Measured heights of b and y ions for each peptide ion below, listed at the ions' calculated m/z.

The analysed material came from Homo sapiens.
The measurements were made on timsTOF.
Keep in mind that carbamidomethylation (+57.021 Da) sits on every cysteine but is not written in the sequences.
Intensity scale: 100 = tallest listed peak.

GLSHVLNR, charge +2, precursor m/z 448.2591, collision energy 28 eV
258.145  7 = b3
289.162  11 = y2
395.204  7 = b4
402.246  29 = y3
494.272  12 = b5
501.314  100 = y4
607.356  5 = b6
638.373  26 = y5
725.405  43 = y6
838.489  12 = y7

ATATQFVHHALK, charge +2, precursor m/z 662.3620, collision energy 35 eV
260.197  74 = y2
331.234  52 = y3
345.177  100 = b4
468.293  94 = y4
605.352  95 = y5
704.420  56 = y6
719.372  79 = b7
851.489  74 = y7
856.431  46 = b8
979.547  68 = y8
1064.527  39 = b10
1080.595  71 = y9
1151.632  50 = y10

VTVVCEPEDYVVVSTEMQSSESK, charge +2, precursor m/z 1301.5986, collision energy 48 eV
300.192  47 = b3
363.187  42 = y3
399.260  29 = b4
450.219  14 = y4
537.251  24 = y5
559.291  24 = b5
665.310  30 = y6
688.333  66 = b6
796.351  63 = y7
914.429  27 = b8
925.393  16 = y8
1026.441  37 = y9
1029.456  37 = b9
1113.473  100 = y10
1192.519  37 = b10
1212.541  28 = y11
1291.588  42 = b11
1311.610  24 = y12
1390.656  19 = b12
1489.724  22 = b13
1573.741  26 = y14

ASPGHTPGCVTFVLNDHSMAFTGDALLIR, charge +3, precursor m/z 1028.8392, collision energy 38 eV
450.210  48 = b5
514.371  32 = y4
551.257  24 = b6
585.408  100 = y5
716.374  49 = y13 2+
757.457  37 = y7
858.504  29 = y8
895.918  46 = b17 2+
1004.954  52 = b19 2+
1190.593  57 = y21 2+
1207.650  48 = y11
1250.555  73 = b24 2+
1267.630  51 = y23 2+
1311.615  35 = b13
1415.194  38 = y26 2+

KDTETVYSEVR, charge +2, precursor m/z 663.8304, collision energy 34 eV
274.187  87 = y2
403.230  100 = y3
474.219  89 = b4
575.267  63 = b5
653.325  55 = y5
674.336  24 = b6
752.394  37 = y6
837.399  33 = b7
853.441  44 = y7
982.484  66 = y8
1083.532  71 = y9
1198.559  36 = y10

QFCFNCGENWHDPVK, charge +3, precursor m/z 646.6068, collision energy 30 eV
276.134  70 = b2
343.234  29 = y3
458.261  41 = y4
541.257  19 = y9 2+
595.320  19 = y5
621.272  58 = y10 2+
678.294  100 = y11 2+
751.828  67 = y12 2+
831.843  24 = y13 2+
895.442  24 = y7
905.377  28 = y14 2+
1043.371  11 = b8
1081.506  31 = y9

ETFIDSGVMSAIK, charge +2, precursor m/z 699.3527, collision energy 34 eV
231.098  24 = b2
331.234  19 = y3
378.166  23 = b3
418.266  12 = y4
491.250  20 = b4
549.307  22 = y5
606.277  18 = b5
648.375  19 = y6
693.309  14 = b6
705.396  14 = y7
750.330  18 = b7
792.428  44 = y8
849.399  17 = b8
907.455  100 = y9
1020.539  36 = y10
1138.509  13 = b11
1167.608  10 = y11

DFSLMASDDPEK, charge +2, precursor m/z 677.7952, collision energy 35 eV
263.103  41 = b2
350.135  32 = b3
373.208  59 = y3
463.219  76 = b4
488.235  44 = y4
594.259  22 = b5
603.262  55 = y5
665.296  36 = b6
690.294  36 = y6
761.331  26 = y7
892.372  41 = y8
982.382  38 = b9
1005.456  44 = y9
1092.488  100 = y10
1208.478  54 = b11

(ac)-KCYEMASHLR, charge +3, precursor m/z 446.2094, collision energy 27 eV
256.651  28 = y4 2+
288.203  18 = y2
292.169  23 = y5 2+
331.143  47 = b2
357.689  39 = y6 2+
422.211  38 = y7 2+
425.262  44 = y3
494.207  55 = b3
503.742  57 = y8 2+
512.294  38 = y4
525.213  40 = b8 2+
583.331  28 = y5
583.758  65 = y9 2+
623.249  59 = b4
714.372  100 = y6
754.290  57 = b5
825.327  13 = b6
843.414  29 = y7
912.359  17 = b7
1006.477  23 = y8

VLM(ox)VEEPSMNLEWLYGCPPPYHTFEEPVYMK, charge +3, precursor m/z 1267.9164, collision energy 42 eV
360.195  55 = b3
459.264  42 = b4
588.306  47 = b5
717.349  33 = b6
867.913  100 = y14 2+
1207.553  74 = y19 2+
1259.601  42 = b11
1272.074  62 = y20 2+
1280.598  44 = y10
1328.616  69 = y21 2+
1543.200  56 = y25 2+
1672.243  71 = y27 2+
1681.266  36 = b28 2+

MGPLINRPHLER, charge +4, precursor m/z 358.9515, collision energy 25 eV
417.246  28 = y3
461.254  54 = y7 2+
517.796  100 = y8 2+
554.305  31 = y4
574.338  65 = y9 2+
651.357  44 = y5
651.375  23 = y11 2+
879.487  16 = b8
921.501  19 = y7